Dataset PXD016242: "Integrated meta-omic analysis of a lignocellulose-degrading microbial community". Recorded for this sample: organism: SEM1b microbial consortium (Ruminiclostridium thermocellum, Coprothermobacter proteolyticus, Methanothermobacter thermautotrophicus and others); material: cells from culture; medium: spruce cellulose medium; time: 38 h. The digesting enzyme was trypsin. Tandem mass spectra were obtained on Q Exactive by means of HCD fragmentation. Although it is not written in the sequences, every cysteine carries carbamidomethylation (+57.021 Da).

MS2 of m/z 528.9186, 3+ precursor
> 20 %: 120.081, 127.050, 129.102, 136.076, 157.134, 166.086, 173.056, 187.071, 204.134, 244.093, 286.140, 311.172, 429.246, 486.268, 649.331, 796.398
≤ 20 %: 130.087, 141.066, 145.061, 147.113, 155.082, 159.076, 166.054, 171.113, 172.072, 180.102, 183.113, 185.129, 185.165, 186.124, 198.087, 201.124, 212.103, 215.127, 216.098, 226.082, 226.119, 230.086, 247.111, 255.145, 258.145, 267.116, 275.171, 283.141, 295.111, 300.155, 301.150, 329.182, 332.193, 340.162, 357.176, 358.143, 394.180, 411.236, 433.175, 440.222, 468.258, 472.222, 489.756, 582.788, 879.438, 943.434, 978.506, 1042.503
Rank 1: GDAIGEVM(+15.99)FYGPGAGK
Match confidence: 99%
Chemical formula: C70H105N17O23S
Calculated monoisotopic mass: 1583.7290 Da
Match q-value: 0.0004
Source protein: Homoserine dehydrogenase (Cthe_1376, A3DF79)
Protein positions: 283-298
Organism: Acetivibrio thermocellus
Observed mass: 1583.734 Da
Stretches of unproven order: G1-D2, G5-E6
Marked peaks: 120.08 = immonium F; 129.10 = y1-H2O; 130.09 = y1-NH3; 136.08 = immonium Y; 145.06 = a2; 147.11 = y1; 155.08 = int. GP; 157.13 = int. AI-CO; 159.08 = int. DA-CO; 171.11 = int. IG; 173.06 = b2; 185.13 = int. AI; 186.12 = y2-H2O; 187.07 = int. DA; 204.13 = y2; 212.10 = int. GPG; 215.13 = y5^2; 216.10 = a3; 226.08 = b3-H2O; 226.12 = int. PGA; 244.09 = b3; 247.11 = int. VM(+15.99); 258.15 = y3-NH3; 267.12 = int. M(+15.99)F-CO; 275.17 = y3; 283.14 = int. GPGA; 286.14 = int. GEV; 295.11 = int. M(+15.99)F; 300.16 = int. DAI; 329.18 = a4; 332.19 = y4; 357.18 = b4; 394.18 = int. VM(+15.99)F; 429.25 = y5; 433.18 = int. GEVM(+15.99); 440.22 = y9-CH4SO^2; 472.22 = y9^2; 486.27 = y6; 649.33 = y7; 796.40 = y8; 879.44 = y9-CH4SO; 943.43 = y9; 978.51 = y10-CH4SO; 1042.50 = y10